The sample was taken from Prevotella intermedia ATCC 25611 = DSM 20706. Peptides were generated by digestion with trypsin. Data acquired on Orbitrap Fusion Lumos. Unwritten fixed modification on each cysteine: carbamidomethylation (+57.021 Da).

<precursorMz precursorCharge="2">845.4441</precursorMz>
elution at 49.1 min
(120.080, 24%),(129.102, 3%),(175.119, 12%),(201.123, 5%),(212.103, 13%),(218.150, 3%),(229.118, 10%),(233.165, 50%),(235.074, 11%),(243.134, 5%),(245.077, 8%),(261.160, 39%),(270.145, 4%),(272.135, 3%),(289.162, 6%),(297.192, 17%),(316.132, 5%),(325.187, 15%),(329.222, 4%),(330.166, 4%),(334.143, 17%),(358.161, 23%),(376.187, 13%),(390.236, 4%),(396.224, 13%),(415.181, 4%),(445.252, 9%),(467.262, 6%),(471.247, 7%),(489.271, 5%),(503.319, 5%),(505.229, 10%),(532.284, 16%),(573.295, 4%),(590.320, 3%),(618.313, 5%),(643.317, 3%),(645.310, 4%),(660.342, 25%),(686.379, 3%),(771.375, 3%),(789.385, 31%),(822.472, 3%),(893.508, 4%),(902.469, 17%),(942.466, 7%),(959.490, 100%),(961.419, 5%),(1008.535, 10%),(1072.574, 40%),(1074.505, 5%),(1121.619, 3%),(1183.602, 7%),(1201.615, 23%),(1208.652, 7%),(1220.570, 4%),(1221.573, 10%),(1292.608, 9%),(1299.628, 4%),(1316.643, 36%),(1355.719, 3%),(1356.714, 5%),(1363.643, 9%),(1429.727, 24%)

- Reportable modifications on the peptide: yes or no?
  None to report.

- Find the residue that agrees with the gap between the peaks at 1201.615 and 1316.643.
  Gap: 115.028 | Match: aspartate (D) | Residue mass: 115.027

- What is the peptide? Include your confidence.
  LFLDELGLEQSGVNR
Conf.: 99%

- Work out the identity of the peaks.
  imm F 120.08
y1 175.12
internal LD-CO 201.12
internal LD 229.12
a2 233.17
internal EL 243.13
internal DE 245.08
b2 261.16
y2-NH3 272.14
y2 289.16
internal LDE 358.16
internal FLD 376.19
internal DELG 415.18
y4 445.25
y9-H2O^2 471.25
b4 489.27
internal FLDE 505.23
y5 532.28
a5 590.32
b5 618.31
y6-NH3 643.32
y6 660.34
y7-H2O 771.38
y7 789.39
y8 902.47
y9-NH3 942.47
y9 959.49
y10 1072.57
y11-H2O 1183.60
y11 1201.62
y12-NH3 1299.63
y12 1316.64
y13 1429.73

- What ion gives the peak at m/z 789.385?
  The ion y7 accounts for m/z 789.385: the last 7 residues (EQSGVNR), charge 1+.

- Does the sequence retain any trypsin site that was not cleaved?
  None present.

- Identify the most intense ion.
  Ion: y9. m/z: 959.490. Corresponds to the last 9 residues (GLEQSGVNR), charge 1+.

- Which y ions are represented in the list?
  y1, y2, y4, y5, y6, y7, y8, y9, y10, y11, y12 and y13.